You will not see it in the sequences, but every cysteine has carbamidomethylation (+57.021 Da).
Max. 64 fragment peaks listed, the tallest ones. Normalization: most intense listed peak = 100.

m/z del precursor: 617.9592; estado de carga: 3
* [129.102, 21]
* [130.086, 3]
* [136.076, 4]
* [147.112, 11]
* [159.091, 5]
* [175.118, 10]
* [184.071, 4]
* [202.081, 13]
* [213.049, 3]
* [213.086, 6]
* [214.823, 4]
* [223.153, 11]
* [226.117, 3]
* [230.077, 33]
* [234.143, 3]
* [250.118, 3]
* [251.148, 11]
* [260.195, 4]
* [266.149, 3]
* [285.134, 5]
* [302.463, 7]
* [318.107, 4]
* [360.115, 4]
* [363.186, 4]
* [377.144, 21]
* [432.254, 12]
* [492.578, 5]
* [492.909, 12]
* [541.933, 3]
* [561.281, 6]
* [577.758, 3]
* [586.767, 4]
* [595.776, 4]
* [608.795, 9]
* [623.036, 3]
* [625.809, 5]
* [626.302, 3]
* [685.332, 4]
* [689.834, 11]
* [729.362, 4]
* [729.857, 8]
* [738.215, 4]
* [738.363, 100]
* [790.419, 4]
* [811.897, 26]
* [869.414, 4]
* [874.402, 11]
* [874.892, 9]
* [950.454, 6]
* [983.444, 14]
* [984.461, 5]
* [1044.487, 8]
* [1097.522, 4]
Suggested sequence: NDFPQESSRPFDKER (very strong, 99%)
PTMs: none
Chemical formula: C79H118N24O28
Error: +0.6 ppm
Matched intensity: 55%
Bond coverage: 8 of 14
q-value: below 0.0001
Protein match: 3-oxoacyl-[acyl-carrier-protein] synthase (100121061, A0A7M7G554)
Protein's organism: Nasonia vitripennis
Observed mass: 1850.856 Da
Peak identities:
| m/z | ion |
|---|---|
| 175.118 | y1 |
| 432.254 | y3 |
| 561.281 | y9(2+) |
| 625.809 | y10(2+) |
| 689.834 | y11(2+) |
| 738.363 | y12(2+) |
| 492.578 | y12(3+) |
| 811.897 | y13(2+) |
| 869.414 | y14(2+) |
| 230.077 | b2 |
| 377.144 | b3 |
| 729.362 | y12-H2O(2+) |
| 729.857 | y12-NH3(2+) |
| 213.049 | b2-NH3 |
| 360.115 | b3-NH3 |
| 202.081 | a2 |
| 226.117 | int. PQ |

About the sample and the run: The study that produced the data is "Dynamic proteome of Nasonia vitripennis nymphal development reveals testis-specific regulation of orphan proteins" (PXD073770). The sample was obtained from Nasonia vitripennis. enzyme=trypsin. The instrument used was Q Exactive HF.